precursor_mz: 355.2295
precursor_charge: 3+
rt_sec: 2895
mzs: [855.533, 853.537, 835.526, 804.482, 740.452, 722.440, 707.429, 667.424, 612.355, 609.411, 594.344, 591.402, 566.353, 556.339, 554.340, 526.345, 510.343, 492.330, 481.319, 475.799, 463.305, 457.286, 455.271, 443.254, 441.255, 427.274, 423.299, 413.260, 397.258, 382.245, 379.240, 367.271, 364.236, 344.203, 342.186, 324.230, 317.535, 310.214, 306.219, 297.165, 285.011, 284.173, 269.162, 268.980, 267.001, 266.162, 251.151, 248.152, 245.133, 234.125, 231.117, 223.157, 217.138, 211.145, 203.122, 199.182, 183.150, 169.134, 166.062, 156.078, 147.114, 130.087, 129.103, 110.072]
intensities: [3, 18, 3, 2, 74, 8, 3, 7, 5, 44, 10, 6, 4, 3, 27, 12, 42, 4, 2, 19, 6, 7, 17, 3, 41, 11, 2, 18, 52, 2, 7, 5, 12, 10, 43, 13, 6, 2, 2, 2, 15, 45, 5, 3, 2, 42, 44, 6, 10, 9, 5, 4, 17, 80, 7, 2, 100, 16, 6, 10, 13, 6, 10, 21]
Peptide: LPLMVIIHK
Estimated confidence: 99%
PTMs: none; Formula: C51H90N12O10S; Monoisotopic mass: 1062.6624 Da; Bonds covered: 8 of 8; Taxon: Homo sapiens; Measured neutral mass: 1062.667 Da; Order not shown by the fragments: none
Ions assigned:
- 147.114: y1
- 284.173: y2
- 397.258: y3
- 510.343: y4
- 609.411: y5
- 740.452: y6
- 853.537: y7
- 427.274: y7²⁺
- 475.799: y8²⁺
- 317.535: y8³⁺
- 211.145: b2
- 324.230: b3
- 455.271: b4
- 554.340: b5
- 667.424: b6
- 129.103: y1-H2O
- 130.087: y1-NH3
- 266.162: y2-H2O
- 492.330: y4-H2O
- 306.219: b3-H2O
- 183.150: a2
- 526.345: a5
- 203.122: MV-CO internal
- 217.138: LM-CO internal
- 223.157: IH-CO internal
- 231.117: MV internal
- 245.133: LM internal
- 251.151: IH internal
- 342.186: PLM internal
- 344.203: LMV internal
- 364.236: IIH internal
- 441.255: PLMV internal
- 457.286: LMVI internal
- 463.305: VIIH internal
- 110.072: imm(H)

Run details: Sampled organism(s): Homo sapiens. The fragments were produced by HCD.